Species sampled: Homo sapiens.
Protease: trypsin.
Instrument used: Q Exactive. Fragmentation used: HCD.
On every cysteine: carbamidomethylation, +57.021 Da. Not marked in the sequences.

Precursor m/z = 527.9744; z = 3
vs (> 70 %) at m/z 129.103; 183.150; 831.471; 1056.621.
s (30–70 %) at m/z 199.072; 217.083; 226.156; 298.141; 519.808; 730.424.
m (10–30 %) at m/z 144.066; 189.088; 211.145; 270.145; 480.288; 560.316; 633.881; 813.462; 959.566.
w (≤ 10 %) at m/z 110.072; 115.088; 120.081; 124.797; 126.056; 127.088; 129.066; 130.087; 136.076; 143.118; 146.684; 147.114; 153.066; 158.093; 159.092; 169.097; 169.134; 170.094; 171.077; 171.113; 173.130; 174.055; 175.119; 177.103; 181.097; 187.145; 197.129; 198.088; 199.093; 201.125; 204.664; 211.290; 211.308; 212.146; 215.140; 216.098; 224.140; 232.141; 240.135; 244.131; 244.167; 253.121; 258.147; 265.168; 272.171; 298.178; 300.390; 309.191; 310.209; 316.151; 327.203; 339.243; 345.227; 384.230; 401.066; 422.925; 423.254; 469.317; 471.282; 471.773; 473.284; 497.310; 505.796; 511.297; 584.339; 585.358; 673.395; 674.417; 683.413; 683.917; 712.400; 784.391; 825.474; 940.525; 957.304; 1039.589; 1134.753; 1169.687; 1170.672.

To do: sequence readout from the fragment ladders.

Precursor neutral mass is 1580.901 Da (m/z 527.9744, charge state 3+).

From a start of water plus a proton (19.018), the y ions read from the C-terminal end:
y1 175.119: +156.101 = R
y2 232.141: +57.022 = G
y3 345.227: +113.086 = L/I
y4 473.284: +128.057 = Q
y5 560.316: +87.032 = S
y6 673.395: +113.079 = L/I
y7 730.424: +57.029 = G
y8 831.471: +101.047 = T
y9 959.566: +128.095 = K
y10 1056.621: +97.055 = P
From the final y ion to the full peptide (MH+): 525.29 = a gap of unknown composition

Stepping through the b ions from the N-terminus, beginning from a proton (1.007):
b2 217.083: +216.076 = a gap, perhaps D + T, or E + S
b3 316.151: +99.068 = V

The complement of y 1056.621 lies 210.14 from b 316.151: a gap, perhaps L/I + P

Combined: (216.076 Da)V(210.14 Da)PKTGLSQLGR. These steps give only the mass of each gap. Leu and Ile weigh the same, so both are written L.

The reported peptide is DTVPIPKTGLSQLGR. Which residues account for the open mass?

- DT: calculated 216.075, observed 216.076
- PI: calculated 210.137, observed 210.14
The peptide's calculated mass is 1580.889 Da.

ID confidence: confident
Interpreted peaks:
175.12  y1
232.14  y2
345.23  y3
473.28  y4
560.32  y5
673.40  y6
730.42  y7
831.47  y8
959.57  y9
480.29  y9^2+
1056.62  y10
585.36  y11^2+
633.88  y12^2+
422.93  y12^3+
683.41  y13^2+
217.08  b2
316.15  b3
158.09  y1-NH3
813.46  y8-H2O
471.28  y9-H2O^2+
471.77  y9-NH3^2+
1039.59  y10-NH3
519.81  y10-H2O^2+
674.42  y13-H2O^2+
199.07  b2-H2O
298.14  b3-H2O
189.09  a2
143.12  internal-GL-CO
169.13  internal-VP-CO
171.11  internal-GL
173.13  internal-TV-CO
183.15  internal-PI-CO
197.13  internal-VP
198.09  internal-SQ-H2O
201.13  internal-TV
211.15  internal-PI
216.10  internal-SQ
226.16  internal-PK
240.14  internal-GLS-H2O
258.15  internal-GLS
298.18  internal-TVP
309.19  internal-PKT-H2O
327.20  internal-PKT
339.24  internal-IPK
497.31  internal-PKTGL
584.34  internal-PKTGLS
212.15  internal-PI 13C
683.92  y13^2+ 13C